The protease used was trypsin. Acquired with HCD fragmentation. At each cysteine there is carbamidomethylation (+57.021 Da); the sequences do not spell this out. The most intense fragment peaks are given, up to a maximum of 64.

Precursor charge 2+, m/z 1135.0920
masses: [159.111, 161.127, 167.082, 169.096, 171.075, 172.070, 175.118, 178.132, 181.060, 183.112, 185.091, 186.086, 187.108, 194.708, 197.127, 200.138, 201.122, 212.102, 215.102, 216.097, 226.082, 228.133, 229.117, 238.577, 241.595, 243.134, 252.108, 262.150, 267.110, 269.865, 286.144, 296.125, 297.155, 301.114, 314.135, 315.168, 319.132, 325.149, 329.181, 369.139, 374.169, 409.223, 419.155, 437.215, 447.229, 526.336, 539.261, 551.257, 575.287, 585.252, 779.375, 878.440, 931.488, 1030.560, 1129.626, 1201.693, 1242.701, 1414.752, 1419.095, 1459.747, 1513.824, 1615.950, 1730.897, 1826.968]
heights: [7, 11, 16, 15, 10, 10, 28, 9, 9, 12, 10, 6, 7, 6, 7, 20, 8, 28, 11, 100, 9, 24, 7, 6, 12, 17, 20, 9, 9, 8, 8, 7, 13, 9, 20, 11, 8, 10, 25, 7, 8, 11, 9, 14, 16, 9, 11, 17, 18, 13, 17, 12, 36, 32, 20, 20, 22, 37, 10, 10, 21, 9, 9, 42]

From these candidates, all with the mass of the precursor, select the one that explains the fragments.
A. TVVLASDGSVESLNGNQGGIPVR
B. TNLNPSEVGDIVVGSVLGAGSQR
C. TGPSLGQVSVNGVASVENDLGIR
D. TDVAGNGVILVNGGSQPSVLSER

Option B: TNLNPSEVGDIVVGSVLGAGSQR. Compare the matched b and y ions: 2 for A, 12 for B, 1 for C and 1 for D.

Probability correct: 0.99
Assigned peaks:
y1 175.118
int. GAG 186.086
b2 216.097
int. PSE-18 296.125
int. PSE 314.135
b3 329.181
y4 447.229
y6 575.287
int. PSEVGD 585.252
y10 931.488
y11 1030.560
y12 1129.626
y13 1242.701
y15 1414.752
y16 1513.824
y19 1826.968